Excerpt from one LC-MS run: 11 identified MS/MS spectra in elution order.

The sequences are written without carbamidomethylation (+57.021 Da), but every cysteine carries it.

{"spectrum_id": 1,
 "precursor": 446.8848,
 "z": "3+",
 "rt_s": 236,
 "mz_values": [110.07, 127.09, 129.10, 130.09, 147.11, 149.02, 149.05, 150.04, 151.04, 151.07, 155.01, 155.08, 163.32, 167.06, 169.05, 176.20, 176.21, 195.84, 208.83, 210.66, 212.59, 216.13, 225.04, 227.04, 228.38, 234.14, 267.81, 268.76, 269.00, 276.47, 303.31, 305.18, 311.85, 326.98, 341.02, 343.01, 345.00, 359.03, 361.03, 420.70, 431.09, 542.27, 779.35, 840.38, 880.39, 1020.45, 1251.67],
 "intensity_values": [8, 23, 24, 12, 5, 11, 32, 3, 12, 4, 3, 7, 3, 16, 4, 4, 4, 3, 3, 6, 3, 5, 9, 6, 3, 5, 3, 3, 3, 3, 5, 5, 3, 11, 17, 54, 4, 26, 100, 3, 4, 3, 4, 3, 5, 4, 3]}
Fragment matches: [(147.11, "y1 +K"), (234.14, "y2 +S"), (305.18, "y3 +A"), (840.38, "y8"), (420.70, "y8^2+"), (542.27, "y10^2+ +SR"), (155.08, "b2 +GP"), (129.10, "y1-H2O"), (130.09, "y1-NH3"), (216.13, "y2-H2O"), (127.09, "a2"), (110.07, "H immonium")]
Call: GPTSRPEHGDASK
Match confidence: 0.99
Competing matches: none
PTMs: none
Matched intensity: 21%
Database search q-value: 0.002
Species: Mus musculus
Observed mass: 1337.633 Da

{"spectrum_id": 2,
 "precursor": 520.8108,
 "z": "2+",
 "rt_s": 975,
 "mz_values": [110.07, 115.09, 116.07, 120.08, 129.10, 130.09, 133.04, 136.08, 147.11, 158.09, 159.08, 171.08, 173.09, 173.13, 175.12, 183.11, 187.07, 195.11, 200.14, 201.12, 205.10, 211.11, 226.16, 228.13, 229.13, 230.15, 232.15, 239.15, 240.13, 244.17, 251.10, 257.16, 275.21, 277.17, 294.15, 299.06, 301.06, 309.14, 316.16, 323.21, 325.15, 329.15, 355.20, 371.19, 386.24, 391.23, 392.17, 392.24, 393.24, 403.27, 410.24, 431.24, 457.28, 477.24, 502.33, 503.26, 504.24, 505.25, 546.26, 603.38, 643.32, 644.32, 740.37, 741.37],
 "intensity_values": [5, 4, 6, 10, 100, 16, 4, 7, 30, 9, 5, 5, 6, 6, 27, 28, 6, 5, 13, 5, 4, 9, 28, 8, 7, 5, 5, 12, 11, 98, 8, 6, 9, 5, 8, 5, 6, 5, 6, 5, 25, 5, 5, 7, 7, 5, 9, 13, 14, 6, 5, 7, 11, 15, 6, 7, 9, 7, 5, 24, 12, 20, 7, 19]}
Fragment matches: [(147.11, "y1 +K"), (275.21, "y2 +K"), (403.27, "y3 +Q"), (502.33, "y4 +V"), (603.38, "y5 +T"), (211.11, "b2 +[-17.0265]-QV"), (325.15, "b3 +N"), (129.10, "y1-H2O"), (130.09, "y1-NH3"), (386.24, "y3-NH3"), (183.11, "a2"), (457.28, "TVQK internal")]
Call: [-17.0265]-QVNITVQKK
Match confidence: 0.99
Competing matches: none
PTMs: cyclisation to pyroglutamate on the N-terminus
Matched intensity: 34%
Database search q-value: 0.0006
Species: Mus musculus
Observed mass: 1039.607 Da

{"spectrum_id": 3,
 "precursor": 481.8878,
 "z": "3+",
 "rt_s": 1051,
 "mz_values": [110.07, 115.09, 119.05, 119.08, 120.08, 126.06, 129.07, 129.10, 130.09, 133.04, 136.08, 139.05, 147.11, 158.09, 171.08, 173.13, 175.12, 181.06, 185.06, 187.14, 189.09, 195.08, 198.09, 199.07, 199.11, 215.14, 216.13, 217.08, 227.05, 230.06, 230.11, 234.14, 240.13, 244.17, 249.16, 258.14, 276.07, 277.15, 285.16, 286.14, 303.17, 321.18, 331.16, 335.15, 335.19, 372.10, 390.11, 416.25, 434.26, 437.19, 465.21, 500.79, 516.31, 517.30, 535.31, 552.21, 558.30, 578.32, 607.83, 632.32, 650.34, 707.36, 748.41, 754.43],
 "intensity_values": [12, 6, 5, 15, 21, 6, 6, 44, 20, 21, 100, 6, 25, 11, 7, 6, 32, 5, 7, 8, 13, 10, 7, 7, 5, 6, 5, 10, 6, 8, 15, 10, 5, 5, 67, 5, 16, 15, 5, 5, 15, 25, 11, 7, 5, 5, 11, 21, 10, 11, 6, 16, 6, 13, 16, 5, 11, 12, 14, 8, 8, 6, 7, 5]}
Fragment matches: [(147.11, "y1 +K"), (234.14, "y2 +S"), (321.18, "y3 +S"), (434.26, "y4 +I"), (535.31, "y5 +T"), (650.34, "y6 +D"), (277.15, "b2 +YI"), (437.19, "b3 +C"), (552.21, "b4 +D"), (129.10, "y1-H2O"), (130.09, "y1-NH3"), (216.13, "y2-H2O"), (303.17, "y3-H2O"), (416.25, "y4-H2O"), (517.30, "y5-H2O"), (632.32, "y6-H2O"), (249.16, "a2"), (187.14, "TI-CO internal"), (189.09, "DT-CO internal"), (199.07, "DT-H2O internal"), (215.14, "TI internal"), (217.08, "DT internal"), (276.07, "CD internal"), (390.11, "CDN internal"), (133.04, "C(cam) immonium"), (136.08, "Y immonium")]
Call: YICDNQDTISSK
Match confidence: 0.99
Competing matches: none
PTMs: only the fixed ones
Matched intensity: 61%
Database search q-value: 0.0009
Species: Bos taurus
Observed mass: 1442.642 Da

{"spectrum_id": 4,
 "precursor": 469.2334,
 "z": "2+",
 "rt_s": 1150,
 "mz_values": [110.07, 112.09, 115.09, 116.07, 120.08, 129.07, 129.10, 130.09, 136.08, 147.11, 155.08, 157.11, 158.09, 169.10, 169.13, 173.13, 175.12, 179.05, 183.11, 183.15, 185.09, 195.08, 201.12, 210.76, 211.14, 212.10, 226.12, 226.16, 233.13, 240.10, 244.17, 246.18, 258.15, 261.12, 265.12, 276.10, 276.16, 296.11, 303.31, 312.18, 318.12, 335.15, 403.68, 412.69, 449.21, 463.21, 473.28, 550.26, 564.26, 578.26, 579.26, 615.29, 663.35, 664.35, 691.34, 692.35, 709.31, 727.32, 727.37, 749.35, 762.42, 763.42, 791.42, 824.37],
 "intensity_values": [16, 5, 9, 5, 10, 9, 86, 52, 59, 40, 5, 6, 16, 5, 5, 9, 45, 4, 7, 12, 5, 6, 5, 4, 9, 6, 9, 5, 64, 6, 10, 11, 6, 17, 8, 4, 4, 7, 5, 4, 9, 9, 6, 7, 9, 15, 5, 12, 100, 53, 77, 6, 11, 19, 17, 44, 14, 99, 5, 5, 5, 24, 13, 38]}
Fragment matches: [(175.12, "y1 +R"), (335.15, "y2 +C"), (463.21, "y3 +Q"), (564.26, "y4 +T"), (727.32, "y5 +Y"), (824.37, "y6 +P"), (412.69, "y6^2+"), (211.14, "b2 +IP"), (157.11, "y1-H2O"), (158.09, "y1-NH3"), (318.12, "y2-NH3"), (709.31, "y5-H2O"), (403.68, "y6-H2O^2+"), (183.15, "a2"), (112.09, "R-NH3 immonium"), (136.08, "Y immonium")]
Call: IPYTQCR
Match confidence: 0.99
Competing matches: none
PTMs: only the fixed ones
Matched intensity: 37%
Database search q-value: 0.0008
Species: Mus musculus
Observed mass: 936.452 Da

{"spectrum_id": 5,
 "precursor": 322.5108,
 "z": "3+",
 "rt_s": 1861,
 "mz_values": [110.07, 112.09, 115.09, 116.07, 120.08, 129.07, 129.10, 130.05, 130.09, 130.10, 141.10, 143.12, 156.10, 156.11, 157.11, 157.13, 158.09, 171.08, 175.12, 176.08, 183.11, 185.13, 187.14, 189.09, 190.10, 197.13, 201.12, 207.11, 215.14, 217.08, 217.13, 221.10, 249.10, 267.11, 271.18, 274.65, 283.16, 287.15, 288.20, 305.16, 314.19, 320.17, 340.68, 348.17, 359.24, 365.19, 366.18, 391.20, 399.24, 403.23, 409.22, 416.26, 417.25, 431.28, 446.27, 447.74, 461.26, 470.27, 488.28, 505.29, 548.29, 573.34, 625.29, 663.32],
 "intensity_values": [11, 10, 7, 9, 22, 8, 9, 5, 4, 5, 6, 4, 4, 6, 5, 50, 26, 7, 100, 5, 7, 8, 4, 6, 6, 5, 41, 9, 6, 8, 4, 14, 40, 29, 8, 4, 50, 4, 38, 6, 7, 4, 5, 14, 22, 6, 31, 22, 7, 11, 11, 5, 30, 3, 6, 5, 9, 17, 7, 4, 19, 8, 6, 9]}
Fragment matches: [(175.12, "y1 +R"), (283.16, "y4^2+ +SFR"), (340.68, "y5^2+ +D"), (391.20, "y6^2+ +T"), (447.74, "y7^2+ +L"), (185.13, "b2 +AL"), (157.11, "y1-H2O"), (158.09, "y1-NH3"), (314.19, "y2-NH3"), (461.26, "y3-NH3"), (548.29, "y4-NH3"), (274.65, "y4-NH3^2+"), (663.32, "y5-NH3"), (157.13, "a2"), (112.09, "R-NH3 immonium"), (120.08, "F immonium")]
Call: ALTDSFRR
Match confidence: 0.99
Competing matches: none
PTMs: none
Matched intensity: 41%
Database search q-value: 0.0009
Species: Mus musculus
Observed mass: 964.511 Da

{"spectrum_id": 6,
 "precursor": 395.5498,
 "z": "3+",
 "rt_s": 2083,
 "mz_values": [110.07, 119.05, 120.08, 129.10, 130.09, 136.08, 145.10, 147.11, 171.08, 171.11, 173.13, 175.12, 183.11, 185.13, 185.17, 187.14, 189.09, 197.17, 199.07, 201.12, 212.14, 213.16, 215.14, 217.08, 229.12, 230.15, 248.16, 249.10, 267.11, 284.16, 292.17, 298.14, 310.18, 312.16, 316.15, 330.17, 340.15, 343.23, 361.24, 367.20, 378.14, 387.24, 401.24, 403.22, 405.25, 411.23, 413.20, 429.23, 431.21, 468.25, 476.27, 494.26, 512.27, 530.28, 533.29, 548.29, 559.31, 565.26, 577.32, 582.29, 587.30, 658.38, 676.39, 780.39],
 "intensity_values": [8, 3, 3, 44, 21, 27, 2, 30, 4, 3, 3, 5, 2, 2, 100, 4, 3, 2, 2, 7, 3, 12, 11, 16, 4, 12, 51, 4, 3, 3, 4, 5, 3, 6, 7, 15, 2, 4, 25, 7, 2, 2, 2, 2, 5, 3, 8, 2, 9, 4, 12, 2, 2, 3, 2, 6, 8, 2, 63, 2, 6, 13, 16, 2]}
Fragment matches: [(147.11, "y1 +K"), (310.18, "y2 +Y"), (367.20, "y3 +G"), (468.25, "y4 +T"), (582.29, "y5 +N"), (780.39, "y7 +PT"), (292.17, "b2 +YK"), (405.25, "b3 +L"), (129.10, "y1-H2O"), (130.09, "y1-NH3"), (565.26, "y5-NH3"), (387.24, "b3-H2O"), (429.23, "b8-H2O^2+"), (136.08, "Y immonium")]
Call: YKLPTNTGYK
Match confidence: 0.99
Competing matches: none
PTMs: none
Matched intensity: 24%
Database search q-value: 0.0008
Species: Mus musculus
Observed mass: 1183.628 Da

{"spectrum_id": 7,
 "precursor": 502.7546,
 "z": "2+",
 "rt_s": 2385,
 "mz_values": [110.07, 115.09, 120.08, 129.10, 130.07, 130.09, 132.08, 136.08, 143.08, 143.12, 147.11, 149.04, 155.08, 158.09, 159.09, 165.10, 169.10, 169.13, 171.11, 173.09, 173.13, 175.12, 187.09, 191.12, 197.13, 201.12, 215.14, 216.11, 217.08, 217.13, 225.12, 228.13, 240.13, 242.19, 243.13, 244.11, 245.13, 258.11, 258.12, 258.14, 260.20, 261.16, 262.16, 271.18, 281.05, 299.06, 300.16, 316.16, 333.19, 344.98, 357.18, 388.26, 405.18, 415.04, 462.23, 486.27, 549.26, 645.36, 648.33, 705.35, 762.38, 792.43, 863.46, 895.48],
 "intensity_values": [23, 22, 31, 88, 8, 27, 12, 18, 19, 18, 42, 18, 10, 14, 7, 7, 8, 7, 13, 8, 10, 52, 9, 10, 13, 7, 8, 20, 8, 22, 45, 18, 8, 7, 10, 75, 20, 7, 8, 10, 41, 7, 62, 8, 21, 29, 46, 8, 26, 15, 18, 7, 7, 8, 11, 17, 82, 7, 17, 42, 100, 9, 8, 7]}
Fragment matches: [(175.12, "y1 +R"), (333.19, "y3 +AS"), (462.23, "y4 +E"), (549.26, "y5 +S"), (648.33, "y6 +V"), (705.35, "y7 +G"), (762.38, "y8 +G"), (243.13, "b2 +[+42.0106]-SL"), (300.16, "b3 +G"), (357.18, "b4 +G"), (158.09, "y1-NH3"), (316.16, "y3-NH3"), (225.12, "b2-H2O"), (215.14, "a2"), (143.12, "LG-CO internal"), (171.11, "LG internal"), (217.08, "SE internal"), (228.13, "LGG internal")]
Call: [+42.0106]-SLGGVSEASR
Match confidence: 0.99
Competing matches: none
PTMs: acetylation on the N-terminus
Matched intensity: 39%
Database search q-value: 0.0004
Observed mass: 1003.495 Da
Probable co-eluting peptide: AAAFEQLQK (2+), giving b2 143.08, y1 147.11, y3 388.26, y5 645.36, y6 792.43, y7 863.46

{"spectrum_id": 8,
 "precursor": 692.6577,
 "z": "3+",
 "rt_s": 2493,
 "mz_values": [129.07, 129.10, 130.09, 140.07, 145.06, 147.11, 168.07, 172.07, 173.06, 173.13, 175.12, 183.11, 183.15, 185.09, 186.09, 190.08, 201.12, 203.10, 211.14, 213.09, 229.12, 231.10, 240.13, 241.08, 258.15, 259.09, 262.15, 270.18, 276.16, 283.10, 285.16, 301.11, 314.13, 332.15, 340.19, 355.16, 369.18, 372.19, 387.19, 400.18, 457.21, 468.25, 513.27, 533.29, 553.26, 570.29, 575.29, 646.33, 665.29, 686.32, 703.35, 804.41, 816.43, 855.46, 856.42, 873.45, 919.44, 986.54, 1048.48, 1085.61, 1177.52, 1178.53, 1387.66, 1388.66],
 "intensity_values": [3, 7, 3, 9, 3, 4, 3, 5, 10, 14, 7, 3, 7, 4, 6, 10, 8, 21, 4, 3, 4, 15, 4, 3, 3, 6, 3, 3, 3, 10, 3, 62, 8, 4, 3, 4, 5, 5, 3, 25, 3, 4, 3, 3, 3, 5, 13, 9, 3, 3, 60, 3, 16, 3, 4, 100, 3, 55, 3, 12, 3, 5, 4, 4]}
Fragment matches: [(147.11, "y1 +K"), (276.16, "y2 +E"), (203.10, "y3^2+ +E"), (533.29, "y4 +K"), (804.41, "y7 +EAA"), (919.44, "y8 +D"), (1048.48, "y9 +E"), (1177.52, "y10 +E"), (1387.66, "y12 +PL"), (231.10, "b2 +TE"), (332.15, "b3 +T"), (129.10, "y1-H2O"), (130.09, "y1-NH3"), (258.15, "y2-H2O"), (387.19, "y3-H2O"), (213.09, "b2-H2O"), (314.13, "b3-H2O"), (1178.53, "y10 isotope"), (1388.66, "y12 isotope")]
Call: TETVEEPLEEDEAAKEEK
Match confidence: 0.90
Competing matches: none
PTMs: none
Matched intensity: 16%
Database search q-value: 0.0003
Species: Mus musculus
Observed mass: 2074.951 Da
Probable co-eluting peptide: DGQVIGIGAGQQSR (2+), giving b2 173.06, y1 175.12, y2 262.15, b3 301.11, b4 400.18, b5 513.27, b6 570.29, y5 575.29, y6 646.33, y7 703.35, y8 816.43, y9 873.45, y10 986.54, y11 1085.61

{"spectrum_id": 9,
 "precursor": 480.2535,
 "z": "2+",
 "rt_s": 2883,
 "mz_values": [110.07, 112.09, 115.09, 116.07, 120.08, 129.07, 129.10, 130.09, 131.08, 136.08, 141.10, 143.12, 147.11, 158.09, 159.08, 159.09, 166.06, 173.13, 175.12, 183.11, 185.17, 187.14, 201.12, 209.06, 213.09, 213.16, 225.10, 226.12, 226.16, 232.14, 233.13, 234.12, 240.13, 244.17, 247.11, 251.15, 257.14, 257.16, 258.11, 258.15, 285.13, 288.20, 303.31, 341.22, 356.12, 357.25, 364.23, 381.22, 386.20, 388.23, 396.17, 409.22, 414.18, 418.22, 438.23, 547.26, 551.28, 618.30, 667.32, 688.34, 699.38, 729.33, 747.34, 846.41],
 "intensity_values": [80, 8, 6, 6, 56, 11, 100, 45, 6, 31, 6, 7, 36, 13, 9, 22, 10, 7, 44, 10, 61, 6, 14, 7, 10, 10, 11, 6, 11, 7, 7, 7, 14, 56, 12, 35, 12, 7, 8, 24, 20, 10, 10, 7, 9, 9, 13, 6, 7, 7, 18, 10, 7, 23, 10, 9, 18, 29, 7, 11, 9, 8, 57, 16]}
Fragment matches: [(175.12, "y1 +R"), (232.14, "y2 +G"), (418.22, "y3 +W"), (547.26, "y4 +E"), (618.30, "y5 +A"), (747.34, "y6 +E"), (846.41, "y7 +V"), (213.16, "b2 +LV"), (158.09, "y1-NH3"), (729.33, "y6-H2O"), (185.17, "a2"), (112.09, "R-NH3 immonium"), (159.09, "W immonium")]
Call: LVEAEWGR
Match confidence: 0.99
Competing matches: none
PTMs: none
Matched intensity: 26%
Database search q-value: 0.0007
Species: Mus musculus
Observed mass: 958.492 Da

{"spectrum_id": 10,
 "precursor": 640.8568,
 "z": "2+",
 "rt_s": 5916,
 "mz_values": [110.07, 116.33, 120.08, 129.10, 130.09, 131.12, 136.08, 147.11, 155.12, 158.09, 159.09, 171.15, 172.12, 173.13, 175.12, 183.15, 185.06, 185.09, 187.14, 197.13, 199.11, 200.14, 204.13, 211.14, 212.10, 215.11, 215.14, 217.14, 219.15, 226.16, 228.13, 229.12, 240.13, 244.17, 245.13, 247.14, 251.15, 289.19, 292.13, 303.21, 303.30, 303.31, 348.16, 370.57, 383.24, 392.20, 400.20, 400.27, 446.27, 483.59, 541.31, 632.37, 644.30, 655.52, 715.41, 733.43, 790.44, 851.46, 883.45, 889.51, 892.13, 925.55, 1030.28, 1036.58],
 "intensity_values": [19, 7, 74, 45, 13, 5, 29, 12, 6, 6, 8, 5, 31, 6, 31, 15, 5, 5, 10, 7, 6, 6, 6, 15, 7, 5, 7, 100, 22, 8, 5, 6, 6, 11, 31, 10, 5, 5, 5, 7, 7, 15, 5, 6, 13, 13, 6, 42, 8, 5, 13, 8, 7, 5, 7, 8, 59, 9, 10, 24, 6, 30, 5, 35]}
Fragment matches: [(175.12, "y1 +R"), (446.27, "y4 +GTI"), (632.37, "y6 +SV"), (733.43, "y7 +T"), (790.44, "y8 +G"), (889.51, "y9 +V"), (1036.58, "y10 +F"), (245.13, "b2 +MI"), (392.20, "b3 +F"), (158.09, "y1-NH3"), (715.41, "y7-H2O"), (217.14, "a2"), (187.14, "TI-CO internal"), (197.13, "TI-H2O internal"), (215.14, "TI internal"), (219.15, "FV-CO internal"), (247.14, "FV internal"), (120.08, "F immonium")]
Call: MIFVGTSVGTIR
Match confidence: 0.99
Competing matches: none
PTMs: none
Matched intensity: 48%
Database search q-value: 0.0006
Species: Mus musculus
Observed mass: 1279.699 Da

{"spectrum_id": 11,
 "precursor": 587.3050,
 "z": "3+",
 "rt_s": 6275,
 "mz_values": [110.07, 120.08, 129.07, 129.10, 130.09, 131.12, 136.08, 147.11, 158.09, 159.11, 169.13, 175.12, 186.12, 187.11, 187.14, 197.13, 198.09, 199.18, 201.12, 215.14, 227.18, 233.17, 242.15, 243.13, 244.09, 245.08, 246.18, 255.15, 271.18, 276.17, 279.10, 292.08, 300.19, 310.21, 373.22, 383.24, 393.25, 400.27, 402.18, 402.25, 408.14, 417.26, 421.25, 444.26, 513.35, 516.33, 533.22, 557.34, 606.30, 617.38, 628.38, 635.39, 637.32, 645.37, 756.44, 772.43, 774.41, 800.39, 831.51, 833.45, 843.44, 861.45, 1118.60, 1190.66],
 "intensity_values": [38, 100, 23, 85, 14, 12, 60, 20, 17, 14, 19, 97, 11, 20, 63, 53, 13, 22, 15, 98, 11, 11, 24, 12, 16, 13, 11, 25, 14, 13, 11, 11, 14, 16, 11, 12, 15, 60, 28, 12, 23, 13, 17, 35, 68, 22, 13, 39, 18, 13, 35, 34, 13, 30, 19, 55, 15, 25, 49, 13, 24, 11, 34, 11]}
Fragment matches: [(175.12, "y1 +R"), (373.22, "y3 +TP"), (444.26, "y4 +A"), (557.34, "y5 +L"), (628.38, "y6 +A"), (772.43, "y8 +GS"), (242.15, "b2 +IQ"), (402.18, "b3 +C"), (533.22, "b4 +M"), (158.09, "y1-NH3"), (255.15, "y2-NH3")]
Call: IQCMLQDVGSALATPR
Match confidence: 0.90
Competing matches: none
PTMs: only the fixed ones
Matched intensity: 22%
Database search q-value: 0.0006
Species: Mus musculus
Observed mass: 1758.893 Da

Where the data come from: Source organism: Mus musculus. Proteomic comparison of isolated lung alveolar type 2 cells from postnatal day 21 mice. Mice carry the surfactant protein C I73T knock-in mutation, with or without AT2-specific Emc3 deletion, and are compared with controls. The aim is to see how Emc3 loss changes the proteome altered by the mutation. Sample details: strain: C57BL/6J; material: isolated lung alveolar type 2 cells; genotype: wild type (WT/CreERT). The protein sample was treated with trypsin for digestion. Fragment spectra were generated by HCD and measured on Q Exactive HF.